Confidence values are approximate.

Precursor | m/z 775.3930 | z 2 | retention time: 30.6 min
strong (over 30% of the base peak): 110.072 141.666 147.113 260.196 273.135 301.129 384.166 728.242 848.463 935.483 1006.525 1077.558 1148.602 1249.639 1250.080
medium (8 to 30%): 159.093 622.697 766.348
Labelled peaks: immonium W 159.093; a2+ 273.135; b2+ 301.129; b3-H2O+ 384.166; y8+ 848.463; y9+ 935.483; y10+ 1006.525; y11+ 1077.558; y12+ 1148.602; y13+ 1249.639
Proposed peptide: NWTAAASPSAVFATR, fairly high
Modified residues: none; Calculated monoisotopic mass: 1548.7685 Da; Bonds covered: 6 of 14; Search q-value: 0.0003; Protein's organism: Homo sapiens; Observed mass: 1548.771 Da

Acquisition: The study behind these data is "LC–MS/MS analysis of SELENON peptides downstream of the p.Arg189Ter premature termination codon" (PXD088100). Species of origin: Homo sapiens. The study tests whether the SELENON p.Arg189Ter nonsense variant undergoes translational readthrough by looking for peptides downstream of the premature stop codon. HEK293 cells expressing wild-type or R189* SELENON, grown with sodium selenite, were analysed as whole-cell lysates and as FLAG immunoprecipitates, one run each. Sample details: strain: HEK293; material: cultured cells; genotype: expressing wild-type SELENON (FLAG-tagged); treatment: sodium selenite; dose: 1 µM; extract: whole-cell lysate, gel-separated. Proteins were subjected to digestion with trypsin. Acquired on Q Exactive with HCD.